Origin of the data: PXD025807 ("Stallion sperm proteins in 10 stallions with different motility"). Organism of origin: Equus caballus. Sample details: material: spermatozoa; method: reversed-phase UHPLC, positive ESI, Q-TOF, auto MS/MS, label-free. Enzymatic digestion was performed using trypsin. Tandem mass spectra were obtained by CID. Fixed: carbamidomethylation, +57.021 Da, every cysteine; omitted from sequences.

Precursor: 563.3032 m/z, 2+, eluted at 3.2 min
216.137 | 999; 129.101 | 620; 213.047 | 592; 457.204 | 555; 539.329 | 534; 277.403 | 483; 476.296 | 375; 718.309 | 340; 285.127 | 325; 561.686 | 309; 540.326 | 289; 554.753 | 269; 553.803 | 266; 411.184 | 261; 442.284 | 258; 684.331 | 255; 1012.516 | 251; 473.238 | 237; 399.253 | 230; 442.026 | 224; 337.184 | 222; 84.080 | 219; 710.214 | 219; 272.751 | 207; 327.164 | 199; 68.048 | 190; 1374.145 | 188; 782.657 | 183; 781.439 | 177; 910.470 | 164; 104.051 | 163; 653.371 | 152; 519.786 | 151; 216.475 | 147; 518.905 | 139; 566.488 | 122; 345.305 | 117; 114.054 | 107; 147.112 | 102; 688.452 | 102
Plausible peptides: {"SKEQNPPGLR": 0.99}
Chemical formula: C47H80N16O16; Theoretical neutral mass: 1124.5938 Da; Mass error: -1.8 ppm; Matched intensity: 31%; Bond coverage: 6 of 9; Source protein: Family with sequence similarity 209 member B (LOC100054838, F6TI23); Residues: 82-91; Neutral mass: 1124.592 Da
Peak identities: 84.080 -> imm K-NH3, 216.137 -> b2, 327.164 -> b3-H2O, 442.284 -> y4, 473.238 -> b4, 519.786 -> y9++, 539.329 -> y5, 653.371 -> y6, 684.331 -> b6, 781.439 -> y7, 910.470 -> y8